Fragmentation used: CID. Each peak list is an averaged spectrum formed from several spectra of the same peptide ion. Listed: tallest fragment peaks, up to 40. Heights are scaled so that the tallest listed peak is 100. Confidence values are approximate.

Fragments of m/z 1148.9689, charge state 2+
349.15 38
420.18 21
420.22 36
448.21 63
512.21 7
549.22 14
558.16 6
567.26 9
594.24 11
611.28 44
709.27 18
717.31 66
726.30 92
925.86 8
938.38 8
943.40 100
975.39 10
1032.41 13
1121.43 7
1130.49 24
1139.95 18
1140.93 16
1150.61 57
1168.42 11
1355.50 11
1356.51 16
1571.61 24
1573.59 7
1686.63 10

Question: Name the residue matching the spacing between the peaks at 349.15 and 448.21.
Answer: The gap is 99.06, which matches valine (V), residue mass 99.07.

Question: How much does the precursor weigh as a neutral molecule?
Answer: 2295.923 Da, obtained as 2 × (m/z − 1.00728).

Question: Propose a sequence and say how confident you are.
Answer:
- YANVYDPDDDWPEPAEYTH	near certain

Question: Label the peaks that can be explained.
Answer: 943.40 y8, 726.30 b6, 717.31 y6, 448.21 b4, 611.28 b5, 349.15 b3, 420.22 a4, 1571.61 y13, 420.18 y3, 709.27 b6-NH3, 1139.95 p-H2O²⁺, 549.22 y4, 1168.42 b10, 594.24 b5-NH3, 1686.63 y14, 938.38 b8

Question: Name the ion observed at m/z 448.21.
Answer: That peak, m/z 448.21, is b4: the first 4 residues (YANV), charge 1+.

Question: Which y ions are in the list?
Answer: y3, y4, y6, y8, y13 and y14.

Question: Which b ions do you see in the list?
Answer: b3, b4, b5, b6, b8 and b10.

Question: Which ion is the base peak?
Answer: You are looking at y8 at m/z 943.40, which corresponds to the last 8 residues (PEPAEYTH), charge 1+.